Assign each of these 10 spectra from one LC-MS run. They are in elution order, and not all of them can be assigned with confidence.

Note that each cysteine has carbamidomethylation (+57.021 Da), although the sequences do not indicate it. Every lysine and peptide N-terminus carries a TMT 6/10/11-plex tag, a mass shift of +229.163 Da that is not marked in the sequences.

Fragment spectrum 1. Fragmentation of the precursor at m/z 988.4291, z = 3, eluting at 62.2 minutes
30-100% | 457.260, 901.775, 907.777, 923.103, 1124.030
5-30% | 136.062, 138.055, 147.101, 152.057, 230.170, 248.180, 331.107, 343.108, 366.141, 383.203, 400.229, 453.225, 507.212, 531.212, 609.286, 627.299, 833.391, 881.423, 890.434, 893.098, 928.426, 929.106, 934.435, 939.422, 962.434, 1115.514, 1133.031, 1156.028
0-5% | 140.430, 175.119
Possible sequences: {"SGT(ph)PPRPGS(ph)VTNM(ox)QADECTATPQR": "40%", "SGT(ph)PPRPGSVT(ph)NM(ox)QADECTATPQR": "25%", "S(ph)GTPPRPGS(ph)VTNM(ox)QADECTATPQR": "15%", "S(ph)GTPPRPGSVT(ph)NM(ox)QADECTATPQR": "10%"}
Fragment annotation, taking the likeliest candidate: b3-H3PO4+ = 457.260, tag ion = 230.170, y21-H3PO4++ = 1156.028, y8+ = 962.434, y3+ = 400.229, y3-NH3+ = 383.203, y7+ = 833.391, b6++ = 453.225, y1+ = 175.119

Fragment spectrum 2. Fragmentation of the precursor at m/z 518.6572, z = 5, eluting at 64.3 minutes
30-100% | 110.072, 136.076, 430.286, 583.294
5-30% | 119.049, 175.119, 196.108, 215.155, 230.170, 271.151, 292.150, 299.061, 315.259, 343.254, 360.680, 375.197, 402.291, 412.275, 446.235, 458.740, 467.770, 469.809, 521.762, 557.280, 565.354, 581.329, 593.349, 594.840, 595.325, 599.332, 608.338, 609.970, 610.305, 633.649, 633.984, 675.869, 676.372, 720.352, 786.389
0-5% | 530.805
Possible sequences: {"LSYAGGRPPSYAGS(ph)PVHHAAER": "98%"}
Explained intensity: 76%
Fragment annotation: imm(Y) = 136.076, imm(H) = 110.072, b2+ = 430.286, y5+ = 583.294, b3+ = 593.349, y4+ = 446.235, b1+ = 343.254, y6++ = 360.680, y1+ = 175.119, y6+ = 720.352, y10-H3PO4++ = 521.762, tag ion = 230.170, b10++ = 608.338, y5++ = 292.150, b2-H2O+ = 412.275, a3+ = 565.354, y8++ = 458.740, int(GGR) = 271.151, b10-H2O++ = 599.332, y3+ = 375.197, a1+ = 315.259, a2+ = 402.291, b7++ = 467.770, y11-H3PO4++ = 557.280

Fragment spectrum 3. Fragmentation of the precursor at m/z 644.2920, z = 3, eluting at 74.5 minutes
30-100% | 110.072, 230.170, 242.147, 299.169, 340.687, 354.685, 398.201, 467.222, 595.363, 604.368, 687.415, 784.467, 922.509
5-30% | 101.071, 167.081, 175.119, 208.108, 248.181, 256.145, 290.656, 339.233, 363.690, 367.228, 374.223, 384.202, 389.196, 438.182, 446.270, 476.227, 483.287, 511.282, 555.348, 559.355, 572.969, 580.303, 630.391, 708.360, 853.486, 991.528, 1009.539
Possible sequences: {"GSHS(ph)QSSS(ph)PGALTLGR": "85%", "GSHS(ph)QSS(ph)SPGALTLGR": "5%"}
Explained intensity: 53%
Fragment annotation, taking the likeliest candidate: y8+ = 784.467, b5-H3PO4++ = 354.685, tag ion = 230.170, b6-H3PO4++ = 398.201, imm(H) = 110.072, int(GAL) = 242.147, y7+ = 687.415, b3++ = 256.145, y1+ = 175.119, y5+ = 559.355, b4-H3PO4++ = 290.656, b4-H3PO4+ = 580.303, y4+ = 446.270, b3+ = 511.282, b2+ = 374.223, imm(Q) = 101.071, y6+ = 630.391, b5-H3PO4+ = 708.360, a3+ = 483.287, y9-H3PO4+ = 853.486, b6-H2O++ = 438.182

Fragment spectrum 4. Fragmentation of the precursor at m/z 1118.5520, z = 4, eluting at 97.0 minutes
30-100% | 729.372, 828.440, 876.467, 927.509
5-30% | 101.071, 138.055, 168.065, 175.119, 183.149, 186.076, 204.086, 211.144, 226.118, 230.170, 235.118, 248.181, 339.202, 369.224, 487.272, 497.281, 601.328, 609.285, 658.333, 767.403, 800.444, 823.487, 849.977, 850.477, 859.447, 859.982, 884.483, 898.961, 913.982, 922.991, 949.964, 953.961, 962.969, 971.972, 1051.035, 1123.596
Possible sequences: {"QENGAVVPLQAGDGEEGPAPQPHS(ph)PPSTKT(ph)PPANGAPPR": "45%", "QENGAVVPLQAGDGEEGPAPQPHS(ph)PPS(ph)TKTPPANGAPPR": "30%", "QENGAVVPLQAGDGEEGPAPQPHS(ph)PPST(ph)KTPPANGAPPR": "15%"}
Fragment annotation, taking the likeliest candidate: b7+ = 927.509, y9+ = 876.467, b6+ = 828.440, b5+ = 729.372, tag ion = 230.170, int(PLQ) = 339.202, y15-H3PO4++ 13C = 850.477, y1+ = 175.119, y3+ = 369.224, int(PH) = 235.118, y15-H3PO4++ = 849.977, int(PQ) = 226.118, b4+ = 658.333, int(PL-CO) = 183.149, a6+ = 800.444, int(PL) = 211.144, b2+ = 487.272, y9-NH3+ = 859.447, y15++ = 898.961, y5+ = 497.281, imm(Q) = 101.071

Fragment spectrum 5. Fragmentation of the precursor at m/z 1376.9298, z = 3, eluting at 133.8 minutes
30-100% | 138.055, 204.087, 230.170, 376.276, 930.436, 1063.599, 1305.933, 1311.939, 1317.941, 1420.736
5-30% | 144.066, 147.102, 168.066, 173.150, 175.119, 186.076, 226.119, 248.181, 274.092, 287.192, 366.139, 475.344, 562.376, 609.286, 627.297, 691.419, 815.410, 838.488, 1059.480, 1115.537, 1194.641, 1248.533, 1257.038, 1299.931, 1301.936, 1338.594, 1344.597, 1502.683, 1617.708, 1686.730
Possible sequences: {"GPSSQEDESGGLEDS(ph)PDRGACST(ph)PEMPQFESVK": "55%", "GPSSQEDESGGLEDS(ph)PDRGACS(ph)TPEMPQFESVK": "25%", "GPSSQEDESGGLEDSPDRGACS(ph)T(ph)PEMPQFESVK": "10%"}
Fragment annotation, taking the likeliest candidate: tag ion = 230.170, y1+ = 376.276, y7+ = 1063.599, b7+ = 930.436, y10+ = 1420.736, y3+ = 562.376, b1+ = 287.192, y2+ = 475.344, y5+ = 838.488, y4+ = 691.419, b6+ = 815.410, b8+ = 1059.480, b14+ = 1617.708, y8+ = 1194.641, b13+ = 1502.683, b15-H3PO4+ = 1686.730

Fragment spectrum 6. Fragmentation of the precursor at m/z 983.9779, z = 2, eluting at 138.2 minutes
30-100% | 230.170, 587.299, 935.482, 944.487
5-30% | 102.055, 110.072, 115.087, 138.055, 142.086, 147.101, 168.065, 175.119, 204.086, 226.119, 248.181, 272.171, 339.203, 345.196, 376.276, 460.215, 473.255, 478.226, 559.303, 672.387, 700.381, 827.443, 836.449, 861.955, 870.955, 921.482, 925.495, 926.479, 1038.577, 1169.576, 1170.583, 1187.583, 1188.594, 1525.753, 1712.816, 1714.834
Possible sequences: {"DQNLPQILEES(ph)RSE": "55%", "DQNLPQILEESRS(ph)E": "45%"}
Fragment annotation, taking the likeliest candidate: tag ion = 230.170, b3+ = 587.299, b4+ = 700.381, b1+ = 345.196, a4+ = 672.387, b2+ = 473.255, b6+ = 925.495, imm(E) = 102.055, y10-H3PO4+ = 1169.576, a3+ = 559.303, b7+ = 1038.577, y4-H3PO4+ = 460.215, b12-H2O+ = 1714.834, int(LPQ) = 339.203

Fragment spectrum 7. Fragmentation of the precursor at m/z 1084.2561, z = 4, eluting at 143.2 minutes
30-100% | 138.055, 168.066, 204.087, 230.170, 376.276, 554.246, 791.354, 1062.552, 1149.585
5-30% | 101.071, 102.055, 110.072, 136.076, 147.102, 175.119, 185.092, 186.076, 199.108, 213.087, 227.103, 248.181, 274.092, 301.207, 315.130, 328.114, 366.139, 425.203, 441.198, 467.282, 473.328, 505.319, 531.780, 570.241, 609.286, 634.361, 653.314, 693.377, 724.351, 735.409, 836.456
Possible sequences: {"APS(ph)PEPPTEEVAAETNSTPDDLEAQDALSPETTEEK": "90%"}
Explained intensity: 62%
Fragment annotation: b5+ = 791.354, y7+ = 1062.552, tag ion = 230.170, int(PPTEE) = 554.246, y1+ = 376.276, y8+ = 1149.585, b5-H3PO4+ = 693.377, int(PDD) = 328.114, b1+ = 301.207, b3-H3PO4+ = 467.282, y2+ = 505.319, imm(E) = 102.055, y5+ = 836.456, y4+ = 735.409, int(PPTEEV) = 653.314, y3+ = 634.361, y7++ = 531.780, int(PDDLE) = 570.241, int(AQD) = 315.130, int(EPPT) = 425.203, imm(Q) = 101.071, int(PDDL) = 441.198

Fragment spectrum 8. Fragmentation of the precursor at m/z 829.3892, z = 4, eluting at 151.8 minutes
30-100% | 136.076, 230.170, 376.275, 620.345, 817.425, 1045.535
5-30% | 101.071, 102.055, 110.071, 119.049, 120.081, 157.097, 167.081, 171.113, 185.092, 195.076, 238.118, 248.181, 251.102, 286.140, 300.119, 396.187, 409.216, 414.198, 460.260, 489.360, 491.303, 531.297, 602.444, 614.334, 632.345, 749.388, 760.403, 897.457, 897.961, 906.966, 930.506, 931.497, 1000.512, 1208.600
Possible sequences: {"TEATQGLDYVPSAGTIS(ph)PTSS(ph)LEEDK": "50%", "TEATQGLDYVPS(ph)AGTISPTSS(ph)LEEDK": "10%", "TEATQGLDYVPSAGTIS(ph)PTS(ph)SLEEDK": "10%", "TEATQGLDYVPSAGTISPTS(ph)S(ph)LEEDK": "5%", "other": "25%"}
Fragment annotation, taking the likeliest candidate: imm(Y) = 136.076, y1+ = 376.275, b8+ = 1045.535, tag ion = 230.170, b6+ = 817.425, y3+ = 620.345, b5+ = 760.403, b9+ = 1208.600, b4+ = 632.345, y2+ = 491.303, b3+ = 531.297, y4+ = 749.388, int(PS-H2O) = 167.081, int(GLD) = 286.140, int(PS) = 185.092, int(QGLD) = 414.198, int(GL) = 171.113, imm(E) = 102.055, imm(Q) = 101.071, b4-H2O+ = 614.334, int(PS-CO) = 157.097, y6-H3PO4+ = 931.497, b2+ = 460.260, b7+ = 930.506

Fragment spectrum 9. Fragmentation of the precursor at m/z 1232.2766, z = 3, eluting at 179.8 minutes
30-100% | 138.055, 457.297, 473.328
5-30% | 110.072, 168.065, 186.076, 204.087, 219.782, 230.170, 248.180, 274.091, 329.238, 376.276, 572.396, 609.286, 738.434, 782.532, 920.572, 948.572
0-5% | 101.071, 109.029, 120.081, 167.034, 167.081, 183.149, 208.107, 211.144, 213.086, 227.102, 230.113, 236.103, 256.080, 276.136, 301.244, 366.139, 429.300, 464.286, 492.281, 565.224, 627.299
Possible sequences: {"VQPPSPLPS(ph)SIDSNSS(ph)PEEATQFQPIVPK": "20%", "VQPPSPLPSS(ph)IDSNSS(ph)PEEATQFQPIVPK": "10%", "VQPPSPLPSSIDS(ph)NSS(ph)PEEATQFQPIVPK": "10%", "VQPPSPLPSSIDSNS(ph)S(ph)PEEATQFQPIVPK": "10%", "other": "50%"}
Fragment annotation, taking the likeliest candidate: y2+ = 473.328, b2+ = 457.297, tag ion = 230.170, y5+ = 782.532, b7+ = 948.572, y3+ = 572.396, y1+ = 376.276, b5+ = 738.434, b1+ = 329.238, a7+ = 920.572, imm(F) = 120.081, int(TQ) = 230.113, int(PL) = 211.144, a1+ = 301.244, a2+ = 429.300, int(PL-CO) = 183.149, int(QF) = 276.136, imm(Q) = 101.071, int(PPSPL) = 492.281, int(PE) = 227.102

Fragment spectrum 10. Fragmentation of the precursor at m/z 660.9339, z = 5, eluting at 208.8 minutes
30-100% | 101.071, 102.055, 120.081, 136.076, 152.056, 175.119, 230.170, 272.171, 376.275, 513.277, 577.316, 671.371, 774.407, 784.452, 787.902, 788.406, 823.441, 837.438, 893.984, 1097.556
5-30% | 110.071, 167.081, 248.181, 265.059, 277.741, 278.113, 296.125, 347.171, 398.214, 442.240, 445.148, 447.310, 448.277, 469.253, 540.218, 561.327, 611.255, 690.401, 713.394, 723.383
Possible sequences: {"FAELPEFRPEEVLPS(ph)PTLQSLATS(ph)PR": "45%", "FAELPEFRPEEVLPSPT(ph)LQSLATS(ph)PR": "30%", "FAELPEFRPEEVLPSPTLQS(ph)LATS(ph)PR": "5%", "other": "20%"}
Fragment annotation, taking the likeliest candidate: b11++ 13C = 788.406, b3+ = 577.316, b13++ = 893.984, b11++ = 787.902, y2+ = 272.171, tag ion = 230.170, b12++ = 837.438, imm(F) = 120.081, imm(Q) = 101.071, y1+ = 175.119, imm(E) = 102.055, y5-H3PO4+ = 513.277, b4+ = 690.401, y5+ = 611.255, y4-H3PO4+ = 442.240, y7-H3PO4+ = 713.394, int(PS(ph)) = 265.059, b10++ = 723.383, y4+ = 540.218, b2+ = 448.277

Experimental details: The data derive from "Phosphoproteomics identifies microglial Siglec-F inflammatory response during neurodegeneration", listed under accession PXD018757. The sample under study is from Mus musculus. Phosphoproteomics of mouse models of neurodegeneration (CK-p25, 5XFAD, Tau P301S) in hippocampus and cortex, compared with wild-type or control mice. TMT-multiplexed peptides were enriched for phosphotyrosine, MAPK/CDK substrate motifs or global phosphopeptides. Experimental condition: method: TMT labelled, phosphopeptide enrichment, LC-MS/MS. enzyme=trypsin. Peptide fragmentation: HCD.